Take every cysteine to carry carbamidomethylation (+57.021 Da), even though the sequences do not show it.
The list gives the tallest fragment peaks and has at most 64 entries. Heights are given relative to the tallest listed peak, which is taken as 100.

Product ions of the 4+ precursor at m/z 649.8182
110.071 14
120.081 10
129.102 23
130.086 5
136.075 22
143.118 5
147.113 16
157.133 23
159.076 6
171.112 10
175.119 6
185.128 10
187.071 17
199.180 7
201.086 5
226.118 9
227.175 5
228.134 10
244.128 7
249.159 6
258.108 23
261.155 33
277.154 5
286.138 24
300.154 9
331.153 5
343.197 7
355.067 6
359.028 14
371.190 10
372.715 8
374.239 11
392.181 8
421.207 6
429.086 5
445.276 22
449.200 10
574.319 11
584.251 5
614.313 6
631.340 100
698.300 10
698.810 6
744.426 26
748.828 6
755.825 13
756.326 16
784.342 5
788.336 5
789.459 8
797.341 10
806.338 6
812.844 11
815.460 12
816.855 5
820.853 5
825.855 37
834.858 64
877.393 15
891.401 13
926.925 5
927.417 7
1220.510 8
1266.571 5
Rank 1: GDLYIDDHHTVEDTGLALGEALNK
Assignment confidence: almost certain
Lower-ranked matches: none
Mods: none; Elemental formula: C112H174N30O41; Monoisotopic mass: 2595.2453 Da; Mass error: -0.6 ppm; Intensity explained: 80%; Bonds covered: 14 of 23; Precursor neutral mass: 2595.244 Da
Fragment assignments: 631.340 -> y6 | 834.858 -> b15++ | 825.855 -> b15-H2O++ | 261.155 -> y2 | 744.426 -> y7 | 286.138 -> b3 | 258.108 -> int GEA | 129.102 -> y1-H2O | 157.133 -> int LA-CO | 445.276 -> y4 | 136.075 -> Y immonium | 187.071 -> int GE | 147.113 -> y1 | 756.326 -> b13++ 13C | 110.071 -> H immonium | 755.825 -> b13++ | 891.401 -> b16++ | 815.460 -> y8 | 374.239 -> y3 | 574.319 -> y5 | 228.134 -> int LN | 797.341 -> b14-H2O++ | 449.200 -> b4 | 171.112 -> int GL | 371.190 -> int ALGE | 185.128 -> int LA | 300.154 -> int LGE | 392.181 -> int DLY | 372.715 -> y7++ | 244.128 -> y2-NH3 | 343.197 -> int TGLA | 421.207 -> a4 | 159.076 -> int TG | 249.159 -> int LY-CO | 614.313 -> y6-NH3 | 584.251 -> b10++ | 130.086 -> y1-NH3 | 926.925 -> b17++ | 277.154 -> int LY | 1266.571 -> b11 | 201.086 -> int EA | 143.118 -> int GL-CO

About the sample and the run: Enzyme used for proteolysis: trypsin. Measured on Q Exactive (HCD).